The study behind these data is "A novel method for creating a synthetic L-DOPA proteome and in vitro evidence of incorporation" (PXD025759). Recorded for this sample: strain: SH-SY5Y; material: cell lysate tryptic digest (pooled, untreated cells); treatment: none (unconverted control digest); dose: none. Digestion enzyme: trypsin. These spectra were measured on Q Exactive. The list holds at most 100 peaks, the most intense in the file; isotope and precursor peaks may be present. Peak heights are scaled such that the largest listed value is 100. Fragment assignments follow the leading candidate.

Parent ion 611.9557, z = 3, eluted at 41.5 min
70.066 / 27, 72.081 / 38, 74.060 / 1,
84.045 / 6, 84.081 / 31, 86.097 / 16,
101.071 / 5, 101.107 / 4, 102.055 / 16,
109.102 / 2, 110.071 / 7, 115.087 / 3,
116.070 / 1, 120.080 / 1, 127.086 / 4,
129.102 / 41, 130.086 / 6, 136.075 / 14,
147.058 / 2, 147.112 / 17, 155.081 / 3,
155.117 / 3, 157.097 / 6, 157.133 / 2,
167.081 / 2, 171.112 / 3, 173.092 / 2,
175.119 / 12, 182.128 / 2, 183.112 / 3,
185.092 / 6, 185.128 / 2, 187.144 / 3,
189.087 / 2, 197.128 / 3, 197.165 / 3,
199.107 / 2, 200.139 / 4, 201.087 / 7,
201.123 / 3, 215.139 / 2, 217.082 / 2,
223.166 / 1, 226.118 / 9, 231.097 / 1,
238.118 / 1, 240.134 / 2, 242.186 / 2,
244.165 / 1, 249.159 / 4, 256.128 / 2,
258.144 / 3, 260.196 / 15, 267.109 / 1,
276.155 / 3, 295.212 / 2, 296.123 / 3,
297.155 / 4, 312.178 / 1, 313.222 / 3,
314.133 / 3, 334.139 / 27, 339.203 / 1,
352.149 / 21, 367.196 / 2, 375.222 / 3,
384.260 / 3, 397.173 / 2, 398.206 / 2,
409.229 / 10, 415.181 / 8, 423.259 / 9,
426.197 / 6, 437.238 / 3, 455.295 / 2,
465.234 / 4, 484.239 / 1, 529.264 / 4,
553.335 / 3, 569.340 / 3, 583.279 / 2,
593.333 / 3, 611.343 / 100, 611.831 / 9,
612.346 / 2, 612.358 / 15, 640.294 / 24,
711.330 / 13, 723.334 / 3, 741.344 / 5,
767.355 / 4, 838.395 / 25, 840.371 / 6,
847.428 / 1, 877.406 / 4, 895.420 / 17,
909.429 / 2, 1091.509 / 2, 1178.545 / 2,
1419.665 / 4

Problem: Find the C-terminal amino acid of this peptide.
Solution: The residue is arginine (R).

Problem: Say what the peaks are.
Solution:
m/z 70.07: imm. P
m/z 72.08: imm. V
m/z 74.06: imm. T
m/z 84.05: imm. E-H2O
m/z 101.07: imm. Q
m/z 102.06: imm. E
m/z 110.07: imm. H
m/z 157.10: a2
m/z 167.08: b2-H2O
m/z 175.12: y1
m/z 185.09: b2
m/z 238.12: internal GPT-H2O
m/z 256.13: internal GPT
m/z 296.12: b3-H2O
m/z 297.16: internal PQA
m/z 312.18: y2
m/z 314.13: b3
m/z 397.17: b4-H2O
m/z 409.23: y3
m/z 415.18: b4
m/z 426.20: internal PQAE
m/z 583.28: y4
m/z 640.29: b6
m/z 711.33: b7
m/z 723.33: y6-H2O
m/z 741.34: y6
m/z 838.40: y7
m/z 840.37: b8
m/z 877.41: y8-H2O
m/z 895.42: y8
m/z 1419.67: y13

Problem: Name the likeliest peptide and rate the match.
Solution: PSETPQAEVGPTGC[Propionamide]PHR
Assignment confidence: very strong, 99%
Looks chimeric with: KALAAGGYDVEK, charge 2, m/z 611.32; its peaks: y1 147.11, b2 200.14, y2 276.16, b3 313.22, y3 375.22, b4 384.26, b5 455.30, b7 569.34, y7 767.36, b9 847.43, y9 909.43